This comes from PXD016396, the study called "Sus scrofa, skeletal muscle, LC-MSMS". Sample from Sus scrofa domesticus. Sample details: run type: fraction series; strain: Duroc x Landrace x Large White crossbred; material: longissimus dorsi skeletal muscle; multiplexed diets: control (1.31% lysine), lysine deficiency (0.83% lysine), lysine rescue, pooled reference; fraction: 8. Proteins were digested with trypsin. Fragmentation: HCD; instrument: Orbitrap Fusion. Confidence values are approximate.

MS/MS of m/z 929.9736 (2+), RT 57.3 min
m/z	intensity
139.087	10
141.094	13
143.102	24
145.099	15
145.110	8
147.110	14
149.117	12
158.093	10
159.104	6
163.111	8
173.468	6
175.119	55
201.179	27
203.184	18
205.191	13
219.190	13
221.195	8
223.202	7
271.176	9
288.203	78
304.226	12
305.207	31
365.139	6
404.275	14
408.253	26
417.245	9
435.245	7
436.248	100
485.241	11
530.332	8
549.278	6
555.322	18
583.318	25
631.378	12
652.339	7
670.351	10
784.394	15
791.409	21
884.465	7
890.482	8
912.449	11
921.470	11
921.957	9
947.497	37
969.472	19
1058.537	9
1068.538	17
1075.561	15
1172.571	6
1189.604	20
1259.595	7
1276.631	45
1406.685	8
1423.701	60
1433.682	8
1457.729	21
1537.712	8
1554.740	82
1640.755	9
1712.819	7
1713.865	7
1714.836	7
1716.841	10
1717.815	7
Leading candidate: (itraq8)-MFSNQGVC(cam)TLEIR - 99%
Modifications: an iTRAQ 8-plex tag on the N-terminus and carbamidomethylation on C8; Molecular formula: C72[13C]7H131N22[15N]O24S2; Calculated monoisotopic mass: 1857.9384 Da; Precursor mass error: -3.1 ppm
Ions assigned:
* 158.093 = y1-NH3
* 175.119 = y1
* 271.176 = y2-NH3
* 288.203 = y2
* 408.253 = a1
* 417.245 = y3
* 436.248 = b1
* 530.332 = y4
* 555.322 = a2
* 583.318 = b2
* 631.378 = y5
* 652.339 = b3-H2O
* 670.351 = b3
* 784.394 = b4
* 791.409 = y6
* 884.465 = a5
* 890.482 = y7
* 912.449 = b5
* 921.470 = prec-NH3^2+
* 947.497 = y8
* 969.472 = b6
* 1058.537 = y9-NH3
* 1068.538 = b7
* 1075.561 = y9
* 1172.571 = y10-NH3
* 1189.604 = y10
* 1259.595 = y11-NH3
* 1276.631 = y11
* 1406.685 = y12-NH3
* 1423.701 = y12
* 1554.740 = b11-NH3